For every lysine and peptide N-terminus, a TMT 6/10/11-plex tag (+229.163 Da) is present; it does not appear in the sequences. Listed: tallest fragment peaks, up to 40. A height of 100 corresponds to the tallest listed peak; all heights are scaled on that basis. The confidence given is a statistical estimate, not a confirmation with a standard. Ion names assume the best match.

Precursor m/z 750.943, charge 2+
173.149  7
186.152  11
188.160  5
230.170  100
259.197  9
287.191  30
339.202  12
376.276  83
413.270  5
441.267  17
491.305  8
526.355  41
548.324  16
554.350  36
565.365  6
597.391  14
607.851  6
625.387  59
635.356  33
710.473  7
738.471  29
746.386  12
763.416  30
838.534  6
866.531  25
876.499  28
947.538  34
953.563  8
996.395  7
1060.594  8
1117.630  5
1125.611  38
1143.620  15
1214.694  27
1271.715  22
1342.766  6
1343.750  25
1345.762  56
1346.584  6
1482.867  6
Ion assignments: 376.276 y1 +K | 491.305 y2 +D | 548.324 y3 +G | 635.356 y4 +S | 763.416 y5 +Q | 876.499 y6 +I | 947.538 y7 +A | 1214.694 y10 +PGL | 607.851 y10^2+ | 287.191 b1 +G | 441.267 b3 +PG | 554.350 b4 +L | 625.387 b5 +A | 738.471 b6 +I | 866.531 b7 +Q | 953.563 b8 +S | 1125.611 b10 +GD | 746.386 y5-NH3 | 259.197 a1 | 413.270 a3 | 526.355 a4 | 597.391 a5 | 710.473 a6 | 838.534 a7 | 339.202 PGLA internal | 230.170 tag ion
Interpretation: GPGLAIQSGDK, probability 99%
Chemical formula: C60[13C]8H115N15[15N]2O20
Bond coverage: 9 of 10
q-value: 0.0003
Protein's organism: Canis lupus

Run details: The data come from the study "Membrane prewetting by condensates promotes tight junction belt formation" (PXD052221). The sample derives from Canis lupus familiaris. Digestion: trypsin. Instrument = Orbitrap Fusion Lumos.